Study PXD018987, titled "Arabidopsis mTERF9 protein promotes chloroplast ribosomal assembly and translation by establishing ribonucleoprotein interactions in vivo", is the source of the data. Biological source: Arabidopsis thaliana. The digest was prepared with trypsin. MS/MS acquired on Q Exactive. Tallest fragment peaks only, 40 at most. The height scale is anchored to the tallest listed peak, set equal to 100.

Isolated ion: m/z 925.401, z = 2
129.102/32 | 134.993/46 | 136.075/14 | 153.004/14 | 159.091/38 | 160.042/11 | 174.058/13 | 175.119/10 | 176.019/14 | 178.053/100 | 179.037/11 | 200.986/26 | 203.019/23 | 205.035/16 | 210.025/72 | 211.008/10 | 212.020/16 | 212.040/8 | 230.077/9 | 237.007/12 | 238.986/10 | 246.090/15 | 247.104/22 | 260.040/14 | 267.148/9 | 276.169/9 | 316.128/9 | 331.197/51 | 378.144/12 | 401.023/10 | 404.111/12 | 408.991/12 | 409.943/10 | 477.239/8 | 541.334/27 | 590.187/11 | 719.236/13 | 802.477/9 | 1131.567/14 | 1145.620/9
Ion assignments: 129.102 y1-H2O, 159.091 immonium W, 174.058 b1, 331.197 y3, 404.111 b3, 541.334 y5, 590.187 b4, 719.236 b5, 1131.567 y10
Matches: {"[Acetyl]-MDDWEAEDFQPLPSK": 0.90}
Modifications: acetylation on the N-terminus
Formula: C82H116N18O29S
Observed mass: 1848.787 Da
Stretches of unproven order: A6-Q10, P11-L12, P13-K15